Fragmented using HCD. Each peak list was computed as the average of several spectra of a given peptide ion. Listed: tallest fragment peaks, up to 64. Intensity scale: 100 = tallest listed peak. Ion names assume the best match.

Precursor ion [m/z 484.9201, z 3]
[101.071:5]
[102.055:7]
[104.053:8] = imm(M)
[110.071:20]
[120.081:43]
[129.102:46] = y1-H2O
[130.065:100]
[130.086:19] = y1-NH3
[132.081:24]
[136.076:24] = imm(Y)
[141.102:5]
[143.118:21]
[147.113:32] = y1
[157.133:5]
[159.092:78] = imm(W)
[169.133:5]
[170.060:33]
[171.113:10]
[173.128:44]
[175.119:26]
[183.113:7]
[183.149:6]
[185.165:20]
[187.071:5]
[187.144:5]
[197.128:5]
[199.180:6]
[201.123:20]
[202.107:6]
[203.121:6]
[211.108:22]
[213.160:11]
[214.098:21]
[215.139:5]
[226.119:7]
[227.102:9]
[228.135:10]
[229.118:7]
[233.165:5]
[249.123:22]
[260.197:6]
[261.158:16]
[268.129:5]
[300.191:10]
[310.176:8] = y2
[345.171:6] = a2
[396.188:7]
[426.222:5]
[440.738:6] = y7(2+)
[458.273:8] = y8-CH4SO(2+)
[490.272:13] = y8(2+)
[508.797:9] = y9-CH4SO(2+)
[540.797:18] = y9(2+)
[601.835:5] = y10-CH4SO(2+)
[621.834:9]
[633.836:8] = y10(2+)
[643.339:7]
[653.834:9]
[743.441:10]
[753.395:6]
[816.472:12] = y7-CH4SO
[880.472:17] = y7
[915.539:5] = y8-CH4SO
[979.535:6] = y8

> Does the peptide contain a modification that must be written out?
Yes, modified as follows: oxidation on M9.

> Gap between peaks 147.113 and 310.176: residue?
The spacing of 163.063 matches tyrosine (Y), whose residue mass is 163.063.

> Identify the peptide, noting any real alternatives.
1. WWTVGIRPM[+15.9949]YK | 0.99